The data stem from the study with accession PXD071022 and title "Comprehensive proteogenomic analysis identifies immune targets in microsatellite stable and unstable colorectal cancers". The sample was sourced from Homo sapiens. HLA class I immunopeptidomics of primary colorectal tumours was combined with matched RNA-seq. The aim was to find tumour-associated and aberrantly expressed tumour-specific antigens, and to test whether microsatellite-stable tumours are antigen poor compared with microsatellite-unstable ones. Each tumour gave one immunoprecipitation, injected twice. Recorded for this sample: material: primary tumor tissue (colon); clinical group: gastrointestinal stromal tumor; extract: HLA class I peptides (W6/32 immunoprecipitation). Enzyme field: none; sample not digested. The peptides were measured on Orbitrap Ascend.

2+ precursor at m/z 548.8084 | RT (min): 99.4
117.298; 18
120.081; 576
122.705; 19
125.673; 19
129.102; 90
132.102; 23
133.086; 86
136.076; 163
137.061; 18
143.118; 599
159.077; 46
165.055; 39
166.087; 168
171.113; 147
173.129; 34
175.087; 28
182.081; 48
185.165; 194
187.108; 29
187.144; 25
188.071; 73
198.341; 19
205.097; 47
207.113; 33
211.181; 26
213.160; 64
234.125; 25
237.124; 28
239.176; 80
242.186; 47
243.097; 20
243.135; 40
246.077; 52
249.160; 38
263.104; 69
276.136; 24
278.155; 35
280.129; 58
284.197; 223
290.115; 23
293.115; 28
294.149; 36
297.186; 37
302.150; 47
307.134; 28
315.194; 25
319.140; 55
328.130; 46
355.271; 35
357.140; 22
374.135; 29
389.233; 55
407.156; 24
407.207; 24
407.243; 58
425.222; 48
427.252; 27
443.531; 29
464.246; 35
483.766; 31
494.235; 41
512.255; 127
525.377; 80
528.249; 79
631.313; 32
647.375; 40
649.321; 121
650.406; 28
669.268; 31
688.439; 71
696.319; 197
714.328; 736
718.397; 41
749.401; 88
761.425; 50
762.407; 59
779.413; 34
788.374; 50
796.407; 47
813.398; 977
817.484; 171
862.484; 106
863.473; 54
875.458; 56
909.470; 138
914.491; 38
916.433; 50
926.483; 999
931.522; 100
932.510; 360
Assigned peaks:
| m/z | ion |
|---|---|
| 166.087 | y1 +F |
| 280.129 | y2 +N |
| 407.207 | y6^2 |
| 171.113 | b2 +GL |
| 284.197 | b3 +I |
| 525.377 | b5 +KL |
| 688.439 | b6 +Y |
| 817.484 | b7 +E |
| 931.522 | b8 +N |
| 263.104 | y2-17 |
| 909.470 | y7-17 |
| 914.491 | b8-17 |
| 143.118 | a2 |
| 242.186 | internal-IK |
| 293.115 | internal-YE |
| 355.271 | internal-LIK |
| 407.156 | internal-YEN |
| 120.081 | immonium F |
| 136.076 | immonium Y |
Candidate: GLIKLYENF, 0.95
Calculated monoisotopic mass: 1095.5964 Da | Precursor error: +5.3 ppm | Explained intensity: 30% | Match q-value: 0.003 | Protein match: 26S proteasome non-ATPase regulatory subunit 13 (PSMD13, Q9UNM6)